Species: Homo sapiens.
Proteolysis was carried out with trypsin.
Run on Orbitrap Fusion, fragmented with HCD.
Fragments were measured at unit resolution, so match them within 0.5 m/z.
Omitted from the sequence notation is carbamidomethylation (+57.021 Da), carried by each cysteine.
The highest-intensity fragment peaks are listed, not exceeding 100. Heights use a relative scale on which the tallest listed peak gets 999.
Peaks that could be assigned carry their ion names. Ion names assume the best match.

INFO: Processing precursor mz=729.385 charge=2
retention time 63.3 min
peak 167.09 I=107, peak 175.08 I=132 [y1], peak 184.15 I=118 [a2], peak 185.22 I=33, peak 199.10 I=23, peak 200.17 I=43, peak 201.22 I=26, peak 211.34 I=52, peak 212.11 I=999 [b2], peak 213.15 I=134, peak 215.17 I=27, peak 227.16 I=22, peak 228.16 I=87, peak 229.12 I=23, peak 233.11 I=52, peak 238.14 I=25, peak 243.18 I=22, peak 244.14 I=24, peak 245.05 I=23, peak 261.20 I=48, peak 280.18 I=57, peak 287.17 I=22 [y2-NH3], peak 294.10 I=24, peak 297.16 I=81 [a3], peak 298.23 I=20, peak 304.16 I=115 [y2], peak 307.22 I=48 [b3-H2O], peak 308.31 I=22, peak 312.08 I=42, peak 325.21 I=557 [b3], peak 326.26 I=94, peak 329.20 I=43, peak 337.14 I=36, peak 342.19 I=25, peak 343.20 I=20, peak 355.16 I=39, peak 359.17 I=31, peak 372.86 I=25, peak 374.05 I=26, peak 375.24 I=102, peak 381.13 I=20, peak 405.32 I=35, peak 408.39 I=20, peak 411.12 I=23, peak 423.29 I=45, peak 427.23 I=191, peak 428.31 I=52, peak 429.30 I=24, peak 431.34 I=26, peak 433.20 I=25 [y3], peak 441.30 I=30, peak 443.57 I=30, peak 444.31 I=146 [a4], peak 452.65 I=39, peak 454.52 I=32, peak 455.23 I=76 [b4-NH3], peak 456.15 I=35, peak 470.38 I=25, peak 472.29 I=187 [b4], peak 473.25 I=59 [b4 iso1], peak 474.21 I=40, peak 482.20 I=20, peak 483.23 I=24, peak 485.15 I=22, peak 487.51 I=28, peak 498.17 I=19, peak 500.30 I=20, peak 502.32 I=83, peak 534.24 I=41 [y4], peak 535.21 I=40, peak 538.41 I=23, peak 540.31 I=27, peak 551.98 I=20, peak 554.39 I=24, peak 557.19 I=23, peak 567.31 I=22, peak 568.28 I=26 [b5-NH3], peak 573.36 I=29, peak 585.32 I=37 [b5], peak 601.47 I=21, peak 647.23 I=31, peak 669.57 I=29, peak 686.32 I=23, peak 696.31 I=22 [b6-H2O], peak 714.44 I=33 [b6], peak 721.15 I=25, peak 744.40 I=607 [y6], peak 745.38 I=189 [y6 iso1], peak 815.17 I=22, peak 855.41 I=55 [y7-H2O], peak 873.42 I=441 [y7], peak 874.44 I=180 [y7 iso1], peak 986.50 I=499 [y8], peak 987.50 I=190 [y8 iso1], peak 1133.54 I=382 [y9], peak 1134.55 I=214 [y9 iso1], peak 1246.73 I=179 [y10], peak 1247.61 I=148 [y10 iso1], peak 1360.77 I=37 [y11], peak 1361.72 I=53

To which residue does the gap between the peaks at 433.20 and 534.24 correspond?
The residue mass of threonine (T) is 101.05, which matches the gap of 101.04.

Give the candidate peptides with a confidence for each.
1. PNLFIEPITEER [confident, 99%]

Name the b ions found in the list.
b2, b3, b4, b5 and b6.